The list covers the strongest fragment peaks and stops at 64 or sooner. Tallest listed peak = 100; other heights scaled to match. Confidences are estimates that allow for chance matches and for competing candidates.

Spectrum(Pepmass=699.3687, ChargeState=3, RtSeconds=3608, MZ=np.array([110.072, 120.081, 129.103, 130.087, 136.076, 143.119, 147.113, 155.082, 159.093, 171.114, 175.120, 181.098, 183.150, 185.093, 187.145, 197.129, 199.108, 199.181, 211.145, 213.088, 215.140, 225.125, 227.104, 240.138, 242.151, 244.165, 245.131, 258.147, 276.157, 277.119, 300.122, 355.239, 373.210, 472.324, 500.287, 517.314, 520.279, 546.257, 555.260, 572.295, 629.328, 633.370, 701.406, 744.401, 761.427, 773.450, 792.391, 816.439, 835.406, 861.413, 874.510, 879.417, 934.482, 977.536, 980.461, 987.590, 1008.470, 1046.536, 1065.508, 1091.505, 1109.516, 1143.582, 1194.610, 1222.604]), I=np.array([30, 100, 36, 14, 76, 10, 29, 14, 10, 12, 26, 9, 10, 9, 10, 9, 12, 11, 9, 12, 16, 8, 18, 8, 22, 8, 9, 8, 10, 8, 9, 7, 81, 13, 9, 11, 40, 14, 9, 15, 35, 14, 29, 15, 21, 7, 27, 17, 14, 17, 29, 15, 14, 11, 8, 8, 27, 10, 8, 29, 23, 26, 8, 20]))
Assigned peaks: 147.113 y1+ +K, 276.157 y2+ +E, 373.210 y3+ +P, 520.279 y4+ +F, 633.370 y5+ +I, 761.427 y6+ +Q, 874.510 y7+ +L, 987.590 y8+ +L, 500.287 b4+, 629.328 b5+ +E, 792.391 b6+ +Y, 879.417 b7+ +S, 1008.470 b8+ +E, 1109.516 b9+ +T, 555.260 b9++, 1222.604 b10+ +L, 129.103 y1-H2O+, 130.087 y1-NH3+, 258.147 y2-H2O+, 744.401 y6-NH3+, 861.413 b7-H2O+, 1091.505 b9-H2O+, 546.257 b9-H2O++, 1194.610 a10+, 187.145 internal-LT-CO, 197.129 internal-LT-H2O, 199.108 internal-PE-CO, 215.140 internal-LT, 227.104 internal-PE, 242.151 internal-LQ, 245.131 internal-FP, 120.081 imm(F), 136.076 imm(Y)
Putative IDs: {"RLTEEYSETLLQIFPEK": "toss-up, 50%", "RLTEEYSETLIQIFPEK": "toss-up, 50%"}
Precursor neutral mass: 2095.084 Da

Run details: Enzymatic digestion was performed using trypsin. Precursors were fragmented using HCD.